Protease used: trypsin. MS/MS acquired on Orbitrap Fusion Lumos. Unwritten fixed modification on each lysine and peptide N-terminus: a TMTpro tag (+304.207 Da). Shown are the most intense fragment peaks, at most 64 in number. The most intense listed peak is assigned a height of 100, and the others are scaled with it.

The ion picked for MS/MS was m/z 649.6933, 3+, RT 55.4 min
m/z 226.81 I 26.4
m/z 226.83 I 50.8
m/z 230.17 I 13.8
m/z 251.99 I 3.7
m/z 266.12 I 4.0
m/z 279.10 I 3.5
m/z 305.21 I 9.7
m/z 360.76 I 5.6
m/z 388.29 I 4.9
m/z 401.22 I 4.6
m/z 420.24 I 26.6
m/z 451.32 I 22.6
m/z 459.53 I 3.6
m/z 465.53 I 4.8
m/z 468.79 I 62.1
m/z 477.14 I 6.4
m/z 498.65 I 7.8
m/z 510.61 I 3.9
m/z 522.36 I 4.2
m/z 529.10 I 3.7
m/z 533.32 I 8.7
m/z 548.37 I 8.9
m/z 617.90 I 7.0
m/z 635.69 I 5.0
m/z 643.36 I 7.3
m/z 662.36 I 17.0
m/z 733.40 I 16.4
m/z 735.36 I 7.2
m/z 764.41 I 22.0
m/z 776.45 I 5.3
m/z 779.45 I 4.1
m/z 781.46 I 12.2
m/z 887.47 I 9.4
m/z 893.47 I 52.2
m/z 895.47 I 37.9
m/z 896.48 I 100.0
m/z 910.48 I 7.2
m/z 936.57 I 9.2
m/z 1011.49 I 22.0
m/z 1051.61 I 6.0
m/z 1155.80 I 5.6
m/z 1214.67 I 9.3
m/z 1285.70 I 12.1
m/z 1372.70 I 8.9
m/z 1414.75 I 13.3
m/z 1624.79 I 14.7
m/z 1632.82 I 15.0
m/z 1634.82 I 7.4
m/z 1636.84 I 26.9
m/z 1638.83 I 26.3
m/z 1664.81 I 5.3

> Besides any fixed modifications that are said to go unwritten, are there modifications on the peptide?
None to report.

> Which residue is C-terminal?
R (arginine).

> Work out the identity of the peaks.
360.76	y3++ +KLR
936.57	y5+ +SE
468.79	y5++
1051.61	y6+ +D
1214.67	y7+ +Y
1285.70	y8+ +A
643.36	y8++
1414.75	y9+ +E
764.41	y10++ +I
420.24	b1+ +D
533.32	b2+ +I
662.36	b3+ +E
733.40	b4+ +A
1011.49	b6+ +YD
279.10	internal-YD
305.21	whole tag

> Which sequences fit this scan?
DIEAYDSEKLR (99%)

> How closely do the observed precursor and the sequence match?
Theoretical m/z = 649.6941, thus error = -1.3 ppm.

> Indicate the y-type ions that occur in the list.
y3, y5, y6, y7, y8, y9 and y10.